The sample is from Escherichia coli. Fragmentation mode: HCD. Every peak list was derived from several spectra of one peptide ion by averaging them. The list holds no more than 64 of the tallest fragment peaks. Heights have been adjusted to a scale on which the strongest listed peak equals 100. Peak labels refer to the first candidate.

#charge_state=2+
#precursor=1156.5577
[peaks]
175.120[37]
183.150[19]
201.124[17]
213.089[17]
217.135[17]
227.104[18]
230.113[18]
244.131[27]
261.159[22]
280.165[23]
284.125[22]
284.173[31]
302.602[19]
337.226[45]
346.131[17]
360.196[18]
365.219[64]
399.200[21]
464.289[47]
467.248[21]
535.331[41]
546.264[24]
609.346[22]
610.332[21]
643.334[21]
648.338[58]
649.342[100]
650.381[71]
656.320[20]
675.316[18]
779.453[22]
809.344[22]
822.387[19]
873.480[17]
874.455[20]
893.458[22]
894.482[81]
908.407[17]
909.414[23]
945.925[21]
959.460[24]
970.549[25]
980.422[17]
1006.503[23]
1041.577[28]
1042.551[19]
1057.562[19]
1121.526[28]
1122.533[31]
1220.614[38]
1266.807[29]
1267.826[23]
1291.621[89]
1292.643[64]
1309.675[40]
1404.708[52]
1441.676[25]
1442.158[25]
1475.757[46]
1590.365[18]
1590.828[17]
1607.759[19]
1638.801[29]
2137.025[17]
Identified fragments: 201.12 b2, 284.17 y2, 346.13 internal-SEE, 399.20 y3, 546.26 y4, 675.32 y5, 822.39 y6, 908.41 b8, 1006.50 y8, 1121.53 y9, 1122.53 y9 isotope, 1220.61 y10, 1291.62 y11, 1292.64 y11 isotope, 1404.71 y12, 1475.76 y13, 1638.80 y14
Interpretation: VTSEEQYAIAVDLAFEFDHK - 99%
Elemental formula: C105H154N24O35 | Cleavages seen: 13 of 19 | Protein: D-alanine--D-alanine ligase A (ddlA, P0A6J8) | Location: 198-217 | Order not shown by the fragments: V1-T2, S3-Q6, L13-A14, H19-K20